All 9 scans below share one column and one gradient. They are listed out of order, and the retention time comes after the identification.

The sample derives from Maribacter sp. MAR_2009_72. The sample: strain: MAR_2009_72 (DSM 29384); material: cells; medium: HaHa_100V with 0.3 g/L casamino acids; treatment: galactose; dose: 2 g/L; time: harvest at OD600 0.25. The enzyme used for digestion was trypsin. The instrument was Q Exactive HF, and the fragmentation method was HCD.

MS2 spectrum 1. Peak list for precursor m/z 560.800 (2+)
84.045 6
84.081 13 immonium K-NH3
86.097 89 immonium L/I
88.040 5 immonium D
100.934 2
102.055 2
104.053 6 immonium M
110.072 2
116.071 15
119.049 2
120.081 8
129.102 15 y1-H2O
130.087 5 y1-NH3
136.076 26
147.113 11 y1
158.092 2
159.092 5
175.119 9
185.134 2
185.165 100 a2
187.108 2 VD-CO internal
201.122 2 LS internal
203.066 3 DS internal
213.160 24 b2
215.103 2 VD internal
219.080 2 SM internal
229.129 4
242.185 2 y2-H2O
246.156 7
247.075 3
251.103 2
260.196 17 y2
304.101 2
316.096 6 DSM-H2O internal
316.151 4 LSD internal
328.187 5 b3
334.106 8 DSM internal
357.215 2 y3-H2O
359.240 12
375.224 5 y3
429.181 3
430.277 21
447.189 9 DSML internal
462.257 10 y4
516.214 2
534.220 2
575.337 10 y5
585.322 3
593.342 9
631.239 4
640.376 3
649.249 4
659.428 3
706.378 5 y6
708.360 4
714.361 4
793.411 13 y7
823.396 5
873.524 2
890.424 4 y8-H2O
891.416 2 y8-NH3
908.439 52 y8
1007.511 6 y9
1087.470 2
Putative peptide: LVDSMLSDIK (prob. 0.99)
Retention time: 51.5 min

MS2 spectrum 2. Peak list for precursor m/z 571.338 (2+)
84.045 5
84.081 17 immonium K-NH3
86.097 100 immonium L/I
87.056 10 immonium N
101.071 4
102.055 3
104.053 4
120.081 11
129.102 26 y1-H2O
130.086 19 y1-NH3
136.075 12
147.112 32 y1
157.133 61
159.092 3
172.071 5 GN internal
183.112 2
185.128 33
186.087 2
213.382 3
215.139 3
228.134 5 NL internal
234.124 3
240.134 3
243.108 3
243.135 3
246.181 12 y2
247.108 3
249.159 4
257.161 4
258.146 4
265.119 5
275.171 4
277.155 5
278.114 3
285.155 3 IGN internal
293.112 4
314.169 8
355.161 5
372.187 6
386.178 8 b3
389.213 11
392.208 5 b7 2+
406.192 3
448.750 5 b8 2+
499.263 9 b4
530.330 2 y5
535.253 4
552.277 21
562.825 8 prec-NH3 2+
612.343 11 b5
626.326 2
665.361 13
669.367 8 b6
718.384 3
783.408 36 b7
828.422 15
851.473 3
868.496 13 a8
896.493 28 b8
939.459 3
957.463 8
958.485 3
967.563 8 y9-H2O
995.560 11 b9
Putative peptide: RNDLIGNLVK (prob. 0.99)
Probable second peptide in the scan: ALEYLYNQK [z=2] - b2 (185.128), y2 (275.171), b3 (314.169), y3 (389.213), y4 (552.277), y5 (665.361), y6 (828.422), y7 (957.463)
Retention time: 41.6 min

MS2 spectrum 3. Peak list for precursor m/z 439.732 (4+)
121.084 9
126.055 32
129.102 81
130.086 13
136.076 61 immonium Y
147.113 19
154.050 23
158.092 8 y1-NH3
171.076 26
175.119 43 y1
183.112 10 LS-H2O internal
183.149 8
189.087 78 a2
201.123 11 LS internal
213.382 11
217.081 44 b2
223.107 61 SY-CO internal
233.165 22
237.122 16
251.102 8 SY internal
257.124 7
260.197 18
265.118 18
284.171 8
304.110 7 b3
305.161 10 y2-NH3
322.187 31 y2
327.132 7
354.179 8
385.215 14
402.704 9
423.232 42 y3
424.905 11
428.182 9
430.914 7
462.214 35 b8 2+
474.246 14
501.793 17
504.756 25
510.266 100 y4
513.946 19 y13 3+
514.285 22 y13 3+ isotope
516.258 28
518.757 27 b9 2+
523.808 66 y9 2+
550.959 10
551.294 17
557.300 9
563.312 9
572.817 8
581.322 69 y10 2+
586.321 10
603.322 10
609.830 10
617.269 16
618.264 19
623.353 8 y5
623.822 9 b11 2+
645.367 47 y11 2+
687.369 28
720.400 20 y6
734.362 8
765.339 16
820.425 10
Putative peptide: SESYKDGRIPLSTFR (prob. 0.99)
Retention time: 38.0 min

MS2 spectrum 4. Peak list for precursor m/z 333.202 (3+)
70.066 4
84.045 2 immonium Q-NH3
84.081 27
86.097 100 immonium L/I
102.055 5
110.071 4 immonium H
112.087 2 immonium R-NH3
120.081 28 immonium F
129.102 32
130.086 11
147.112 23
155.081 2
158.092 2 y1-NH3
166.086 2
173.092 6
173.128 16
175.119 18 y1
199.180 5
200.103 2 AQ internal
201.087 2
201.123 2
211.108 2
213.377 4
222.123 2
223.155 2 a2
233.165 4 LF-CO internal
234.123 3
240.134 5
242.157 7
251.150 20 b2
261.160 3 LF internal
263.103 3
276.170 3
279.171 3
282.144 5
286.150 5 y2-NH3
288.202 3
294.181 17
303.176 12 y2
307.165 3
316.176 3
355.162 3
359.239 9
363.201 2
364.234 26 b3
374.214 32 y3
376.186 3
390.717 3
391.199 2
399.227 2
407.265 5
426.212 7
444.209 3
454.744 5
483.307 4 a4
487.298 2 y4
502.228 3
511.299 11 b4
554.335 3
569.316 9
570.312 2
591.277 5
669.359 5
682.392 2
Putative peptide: LHLFIAQR (prob. 0.99)
Retention time: 38.4 min

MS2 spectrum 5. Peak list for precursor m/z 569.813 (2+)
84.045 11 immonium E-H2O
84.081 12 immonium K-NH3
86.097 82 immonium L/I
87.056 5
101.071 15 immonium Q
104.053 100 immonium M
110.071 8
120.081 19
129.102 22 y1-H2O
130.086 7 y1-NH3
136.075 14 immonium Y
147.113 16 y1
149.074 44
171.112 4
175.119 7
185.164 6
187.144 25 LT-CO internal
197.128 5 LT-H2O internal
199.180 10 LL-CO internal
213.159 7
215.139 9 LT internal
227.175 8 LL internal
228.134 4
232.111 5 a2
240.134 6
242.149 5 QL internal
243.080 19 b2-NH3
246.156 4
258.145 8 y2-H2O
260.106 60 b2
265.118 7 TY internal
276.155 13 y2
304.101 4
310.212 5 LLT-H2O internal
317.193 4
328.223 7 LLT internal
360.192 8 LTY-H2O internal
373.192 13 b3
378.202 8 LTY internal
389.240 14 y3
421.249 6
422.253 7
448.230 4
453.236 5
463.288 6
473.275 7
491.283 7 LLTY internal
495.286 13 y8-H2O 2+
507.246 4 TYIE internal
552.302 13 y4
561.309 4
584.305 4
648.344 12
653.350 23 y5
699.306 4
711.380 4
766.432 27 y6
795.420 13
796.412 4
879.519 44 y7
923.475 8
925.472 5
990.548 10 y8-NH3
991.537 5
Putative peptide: MQLLTYIEK (prob. 0.99)
Retention time: 55.0 min

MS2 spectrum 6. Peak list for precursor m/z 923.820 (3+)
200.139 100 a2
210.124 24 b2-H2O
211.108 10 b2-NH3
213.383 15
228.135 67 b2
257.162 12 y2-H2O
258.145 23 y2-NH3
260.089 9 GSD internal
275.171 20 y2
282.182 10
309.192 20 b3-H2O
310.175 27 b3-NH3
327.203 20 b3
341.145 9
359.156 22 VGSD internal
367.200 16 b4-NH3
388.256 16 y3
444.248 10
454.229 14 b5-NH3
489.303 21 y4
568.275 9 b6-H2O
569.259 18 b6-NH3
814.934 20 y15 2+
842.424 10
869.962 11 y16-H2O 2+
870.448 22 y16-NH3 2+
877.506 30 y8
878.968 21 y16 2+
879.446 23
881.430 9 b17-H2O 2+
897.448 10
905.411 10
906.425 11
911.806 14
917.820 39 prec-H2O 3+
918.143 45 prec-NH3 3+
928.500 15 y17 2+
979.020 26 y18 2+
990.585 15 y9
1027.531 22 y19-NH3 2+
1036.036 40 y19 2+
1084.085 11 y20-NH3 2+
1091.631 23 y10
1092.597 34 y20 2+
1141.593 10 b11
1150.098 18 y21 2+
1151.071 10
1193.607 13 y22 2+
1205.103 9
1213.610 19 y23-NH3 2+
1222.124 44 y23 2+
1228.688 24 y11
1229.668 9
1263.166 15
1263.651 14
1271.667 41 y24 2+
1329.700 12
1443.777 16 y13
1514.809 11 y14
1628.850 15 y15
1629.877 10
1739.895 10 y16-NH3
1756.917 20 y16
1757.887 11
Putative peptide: QVVGSDINTVQNANTHTITSSLTLQK (prob. 0.99)
Retention time: 49.9 min

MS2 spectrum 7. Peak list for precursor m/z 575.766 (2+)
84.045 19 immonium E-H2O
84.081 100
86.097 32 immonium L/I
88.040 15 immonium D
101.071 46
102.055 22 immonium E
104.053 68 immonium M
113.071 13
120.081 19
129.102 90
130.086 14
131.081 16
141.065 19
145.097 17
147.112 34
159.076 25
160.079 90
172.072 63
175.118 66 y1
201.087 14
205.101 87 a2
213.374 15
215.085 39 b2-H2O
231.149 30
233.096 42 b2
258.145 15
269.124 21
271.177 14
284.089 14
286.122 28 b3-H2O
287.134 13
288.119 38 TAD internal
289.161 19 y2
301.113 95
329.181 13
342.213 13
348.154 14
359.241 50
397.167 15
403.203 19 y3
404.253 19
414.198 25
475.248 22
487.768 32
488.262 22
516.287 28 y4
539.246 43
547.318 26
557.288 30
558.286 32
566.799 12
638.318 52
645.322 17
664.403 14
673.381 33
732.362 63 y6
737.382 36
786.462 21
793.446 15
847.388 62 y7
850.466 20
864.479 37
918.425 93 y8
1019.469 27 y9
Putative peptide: MTADSELNNR (prob. 0.90)
Probable second peptide in the scan: NGEIVVGSTM[Oxidation]K [z=2] - y1 (147.112), b2 (172.072), b3 (301.113), b4 (414.198), y5 (539.246), y6 (638.318), y7 (737.382), y8 (850.466)
Retention time: 23.8 min

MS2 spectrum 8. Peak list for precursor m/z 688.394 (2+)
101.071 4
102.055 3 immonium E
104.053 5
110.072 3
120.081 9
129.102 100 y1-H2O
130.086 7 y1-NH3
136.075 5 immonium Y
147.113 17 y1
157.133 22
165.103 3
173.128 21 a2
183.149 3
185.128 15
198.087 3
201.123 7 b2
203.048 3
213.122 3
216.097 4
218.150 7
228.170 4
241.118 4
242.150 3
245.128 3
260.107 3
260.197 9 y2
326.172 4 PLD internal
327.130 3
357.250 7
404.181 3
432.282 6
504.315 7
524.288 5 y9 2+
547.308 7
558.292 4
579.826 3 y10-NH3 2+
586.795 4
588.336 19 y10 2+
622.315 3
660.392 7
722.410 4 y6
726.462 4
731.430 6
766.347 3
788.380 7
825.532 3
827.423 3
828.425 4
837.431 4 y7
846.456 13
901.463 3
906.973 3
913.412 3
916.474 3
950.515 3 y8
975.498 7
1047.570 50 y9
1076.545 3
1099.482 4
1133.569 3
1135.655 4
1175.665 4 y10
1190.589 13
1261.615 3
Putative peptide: TVKPLDYEAVLK (prob. 0.99)
Retention time: 46.2 min

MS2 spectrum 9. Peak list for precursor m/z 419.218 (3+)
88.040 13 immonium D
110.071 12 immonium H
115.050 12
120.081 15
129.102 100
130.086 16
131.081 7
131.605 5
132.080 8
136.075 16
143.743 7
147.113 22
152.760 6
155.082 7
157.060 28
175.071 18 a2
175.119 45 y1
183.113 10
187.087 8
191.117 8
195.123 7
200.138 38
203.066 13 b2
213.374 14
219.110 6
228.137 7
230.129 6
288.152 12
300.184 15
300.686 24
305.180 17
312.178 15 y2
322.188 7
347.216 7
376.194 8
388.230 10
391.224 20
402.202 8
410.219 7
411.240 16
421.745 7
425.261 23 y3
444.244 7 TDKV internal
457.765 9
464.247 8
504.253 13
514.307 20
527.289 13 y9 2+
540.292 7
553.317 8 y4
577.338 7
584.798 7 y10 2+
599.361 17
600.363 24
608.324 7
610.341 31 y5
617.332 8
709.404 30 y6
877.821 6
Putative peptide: SDTDKVGQIHR (prob. 0.99)
Retention time: 15.4 min